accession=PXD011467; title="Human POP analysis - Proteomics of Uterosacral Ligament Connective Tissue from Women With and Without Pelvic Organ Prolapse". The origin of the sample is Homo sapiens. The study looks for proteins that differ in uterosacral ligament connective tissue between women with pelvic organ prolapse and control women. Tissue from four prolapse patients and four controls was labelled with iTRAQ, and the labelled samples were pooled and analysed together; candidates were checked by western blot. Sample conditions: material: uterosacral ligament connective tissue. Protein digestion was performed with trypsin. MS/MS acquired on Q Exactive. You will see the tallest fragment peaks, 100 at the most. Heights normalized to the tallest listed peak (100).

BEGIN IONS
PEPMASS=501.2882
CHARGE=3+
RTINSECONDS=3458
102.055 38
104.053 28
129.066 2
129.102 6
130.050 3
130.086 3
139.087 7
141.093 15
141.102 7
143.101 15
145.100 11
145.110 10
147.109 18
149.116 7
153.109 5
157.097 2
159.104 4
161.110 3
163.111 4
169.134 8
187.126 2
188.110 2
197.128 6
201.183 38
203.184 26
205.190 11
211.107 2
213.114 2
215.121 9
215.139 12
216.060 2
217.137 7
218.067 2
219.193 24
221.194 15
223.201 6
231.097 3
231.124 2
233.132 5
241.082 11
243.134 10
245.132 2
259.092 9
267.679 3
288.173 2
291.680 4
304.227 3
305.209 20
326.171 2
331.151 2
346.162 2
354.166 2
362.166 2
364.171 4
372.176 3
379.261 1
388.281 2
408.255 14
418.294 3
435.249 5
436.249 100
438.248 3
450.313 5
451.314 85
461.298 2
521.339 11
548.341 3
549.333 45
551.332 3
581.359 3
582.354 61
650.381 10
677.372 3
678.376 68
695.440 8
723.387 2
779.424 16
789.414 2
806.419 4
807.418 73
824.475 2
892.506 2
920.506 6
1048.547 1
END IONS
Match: [iTRAQ8plex]-MLEEIMK[iTRAQ8plex]
P(correct): 0.99
Alternative assignments: none
Modifications: an iTRAQ 8-plex tag on the N-terminus and an iTRAQ 8-plex tag on K7; Formula: C52[13C]14H116N14[15N]2O18S2; Calculated monoisotopic mass: 1500.8505 Da; Precursor mass error: -5.2 ppm; Share of listed intensity explained: 66%; Backbone bonds with an ion: 6 of 6; From protein: Fibrinogen gamma chain (FGG, P02679); Species: Homo sapiens
Fragment annotation: 102.055 -> imm E; 104.053 -> imm M; 215.139 -> int. LE-CO; 217.137 -> int. IM-CO; 231.097 -> int. EE-CO; 241.082 -> int. EE-H2O; 243.134 -> int. LE; 245.132 -> int. IM; 259.092 -> int. EE; 291.680 -> y2++; 305.209 -> cleaved tag; 354.166 -> int. LEE-H2O; 372.176 -> int. LEE; 408.255 -> a1; 436.249 -> b1; 451.314 -> y1; 521.339 -> a2; 549.333 -> b2; 582.354 -> y2; 650.381 -> a3; 678.376 -> b3; 695.440 -> y3; 779.424 -> a4; 789.414 -> b4-H2O; 807.418 -> b4; 824.475 -> y4; 892.506 -> a5; 920.506 -> b5